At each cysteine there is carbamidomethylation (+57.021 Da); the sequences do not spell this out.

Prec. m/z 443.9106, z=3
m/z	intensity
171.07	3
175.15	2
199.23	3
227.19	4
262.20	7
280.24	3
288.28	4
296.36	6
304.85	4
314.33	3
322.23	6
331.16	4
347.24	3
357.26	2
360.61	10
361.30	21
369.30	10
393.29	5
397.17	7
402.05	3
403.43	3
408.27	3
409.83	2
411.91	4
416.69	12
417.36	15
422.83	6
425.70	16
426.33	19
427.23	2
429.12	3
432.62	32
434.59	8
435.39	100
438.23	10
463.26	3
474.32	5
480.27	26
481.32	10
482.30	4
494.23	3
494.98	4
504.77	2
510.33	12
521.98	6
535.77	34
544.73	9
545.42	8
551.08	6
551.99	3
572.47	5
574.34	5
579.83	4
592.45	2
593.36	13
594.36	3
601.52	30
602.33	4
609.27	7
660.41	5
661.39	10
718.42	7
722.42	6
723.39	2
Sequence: KLTHQELSAFR
Reliability: secure
Monoisotopic mass: 1328.7201 Da
Mass error: -7.6 ppm
Neutral mass: 1328.710 Da
Residues whose order the peaks leave open: T3-Q5, L7-S8
Peak assignments:
171.07	3	?
175.15	2	y1
199.23	3	?
227.19	4	?
262.20	7	?
280.24	3	?
288.28	4	?
296.36	6	?
304.85	4	?
314.33	3	?
322.23	6	y2
331.16	4	?
347.24	3	?
357.26	2	?
360.61	10	b6-H2O(2+) or b6-NH3(2+)
361.30	21	?
369.30	10	b6(2+)
393.29	5	y3
397.17	7	?
402.05	3	?
403.43	3	?
408.27	3	?
409.83	2	?
411.91	4	?
416.69	12	y7-H2O(2+) or b7-H2O(2+)
417.36	15	?
422.83	6	?
425.70	16	y7(2+) or b7(2+)
426.33	19	?
427.23	2	?
429.12	3	?
432.62	32	?
434.59	8	?
435.39	100	?
438.23	10	precursor-H2O(3+)
463.26	3	?
474.32	5	?
480.27	26	y4 or b4
481.32	10	?
482.30	4	?
494.23	3	?
494.98	4	?
504.77	2	?
510.33	12	?
521.98	6	?
535.77	34	y9-H2O(2+)
544.73	9	y9(2+)
545.42	8	?
551.08	6	?
551.99	3	?
572.47	5	?
574.34	5	?
579.83	4	?
592.45	2	?
593.36	13	y5
594.36	3	y5 isotope
601.52	30	y10(2+)
602.33	4	?
609.27	7	?
660.41	5	?
661.39	10	?
718.42	7	?
722.42	6	y6
723.39	2	y6 isotope

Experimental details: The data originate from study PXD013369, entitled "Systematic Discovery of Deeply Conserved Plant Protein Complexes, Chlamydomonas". Sample species: Chlamydomonas reinhardtii. Co-fractionation mass spectrometry (CF-MS) of Chlamydomonas reinhardtii native protein extracts, used to find conserved plant protein complexes. Whole-organism extract of strain UTEX 90 was separated by size exclusion and by ion exchange chromatography. An attempted nuclear extract of the cell-wall-less strain UTEX 2337 was separated by size exclusion. Each fraction was analysed by LC-MS/MS. Conditions of this sample: run type: fraction series; strain: UTEX 2337 (cell wall-less); material: whole cells; extract: nuclear extract (CelLytic PN kit); method: size exclusion fractionation (BioSep-SEC-s4000), Orbitrap Fusion; fraction: 34. The digest was prepared with trypsin. Fragment m/z values are accurate only to about 0.5.